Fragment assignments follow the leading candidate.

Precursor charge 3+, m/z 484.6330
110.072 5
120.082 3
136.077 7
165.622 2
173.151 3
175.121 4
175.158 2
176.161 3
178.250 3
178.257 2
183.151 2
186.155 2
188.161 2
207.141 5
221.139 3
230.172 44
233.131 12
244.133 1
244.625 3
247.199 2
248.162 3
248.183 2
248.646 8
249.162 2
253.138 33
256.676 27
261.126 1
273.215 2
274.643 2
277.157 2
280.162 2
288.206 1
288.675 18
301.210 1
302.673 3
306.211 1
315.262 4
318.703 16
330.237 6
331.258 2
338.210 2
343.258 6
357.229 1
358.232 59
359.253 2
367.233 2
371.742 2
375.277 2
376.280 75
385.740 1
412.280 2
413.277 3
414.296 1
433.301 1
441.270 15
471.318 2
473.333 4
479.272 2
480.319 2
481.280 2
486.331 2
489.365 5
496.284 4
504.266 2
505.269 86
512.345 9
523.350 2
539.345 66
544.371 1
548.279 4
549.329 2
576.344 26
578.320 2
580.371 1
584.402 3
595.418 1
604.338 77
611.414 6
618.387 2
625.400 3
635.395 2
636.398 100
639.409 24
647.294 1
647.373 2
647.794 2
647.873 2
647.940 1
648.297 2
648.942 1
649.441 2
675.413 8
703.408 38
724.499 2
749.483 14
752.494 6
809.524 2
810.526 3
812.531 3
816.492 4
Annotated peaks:
mz,ion
136.077,imm. Y
230.172,intact tag
233.131,int PY-CO
261.126,int PY
318.703,y3^2
330.237,a1
358.232,b1
359.253,y1-NH3
376.280,y1
441.270,b2-CH4SO
505.269,b2
539.345,y2
576.344,a3
604.338,b3
618.387,y3-H2O
636.398,y3
639.409,b4-CH4SO
675.413,a4
703.408,b4
749.483,y4
752.494,b5-CH4SO
816.492,b5
Interpretation: [TMT6plex]-QM[Oxidation]VVLPYK[TMT6plex]
Confidence: very high, 99%
Mods: a TMT 6/10/11-plex tag on the N-terminus, oxidation on M2 and a TMT 6/10/11-plex tag on K8; Chemical formula: C62[13C]8H116N12[15N]2O16S; Calculated mass: 1450.8624 Da; Intensity explained: 72%; Bond coverage: 7 of 7; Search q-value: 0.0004; Protein: Glucose-6-phosphate isomerase (pgi, B8G1G1); Position in protein: 299-306; Organism: Desulfitobacterium hafniense

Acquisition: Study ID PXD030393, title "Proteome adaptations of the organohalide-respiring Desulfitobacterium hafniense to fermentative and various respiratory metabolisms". Biological source: Desulfitobacterium hafniense DCB-2. Sample conditions: strain: DCB-2; material: cells; extract: OFF-Gel peptide fraction; fraction: 12. Proteolytic enzyme: trypsin. Spectra were acquired by HCD fragmentation; the instrument was Orbitrap Fusion Lumos.